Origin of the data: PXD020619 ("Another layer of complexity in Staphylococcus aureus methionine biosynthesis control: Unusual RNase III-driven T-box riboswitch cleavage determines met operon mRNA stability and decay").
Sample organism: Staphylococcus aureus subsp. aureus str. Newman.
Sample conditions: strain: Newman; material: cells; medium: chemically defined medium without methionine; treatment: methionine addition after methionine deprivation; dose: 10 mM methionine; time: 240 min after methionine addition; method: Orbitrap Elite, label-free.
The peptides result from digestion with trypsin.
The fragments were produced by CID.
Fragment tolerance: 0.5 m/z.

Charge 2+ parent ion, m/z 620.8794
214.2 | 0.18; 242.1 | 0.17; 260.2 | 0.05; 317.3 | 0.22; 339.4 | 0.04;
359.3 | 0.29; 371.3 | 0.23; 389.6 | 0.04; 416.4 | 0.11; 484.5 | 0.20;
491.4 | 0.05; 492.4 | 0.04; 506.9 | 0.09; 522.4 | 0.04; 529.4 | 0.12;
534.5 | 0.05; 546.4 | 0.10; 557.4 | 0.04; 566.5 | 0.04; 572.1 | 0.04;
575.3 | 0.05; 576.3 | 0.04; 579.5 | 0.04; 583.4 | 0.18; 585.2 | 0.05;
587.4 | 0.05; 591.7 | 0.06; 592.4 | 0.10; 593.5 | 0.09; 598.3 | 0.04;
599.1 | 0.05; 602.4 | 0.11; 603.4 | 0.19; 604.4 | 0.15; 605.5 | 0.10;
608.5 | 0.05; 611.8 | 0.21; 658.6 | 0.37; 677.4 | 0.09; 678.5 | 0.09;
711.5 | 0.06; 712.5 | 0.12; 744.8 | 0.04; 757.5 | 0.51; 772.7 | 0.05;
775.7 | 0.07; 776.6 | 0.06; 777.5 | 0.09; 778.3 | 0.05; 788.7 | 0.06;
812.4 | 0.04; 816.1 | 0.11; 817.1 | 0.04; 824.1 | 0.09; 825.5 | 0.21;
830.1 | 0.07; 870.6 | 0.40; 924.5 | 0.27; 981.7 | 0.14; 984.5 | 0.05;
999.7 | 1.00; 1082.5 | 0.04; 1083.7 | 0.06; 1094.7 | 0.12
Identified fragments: y2 +LK (260.2), y3 +G (317.3), y4 +V (416.4), y5 +L (529.4), y6 +E (658.6), y7 +V (757.5), y8 +L (870.6), y9 +E (999.7), b2 +(cam)-AL (242.1), b3 +E (371.3), b4 +L (484.5), b5 +V (583.4), b6 +E (712.5), b7 +L (825.5), b8 +V (924.5), b10 +GL (1094.7), a2 (214.2), b9 or y9-H2O (981.7), p-H2O++ (611.8)
Best hit: (cam)-ALELVELVGLK
How sure: 70%
Competing matches: anything else, 30%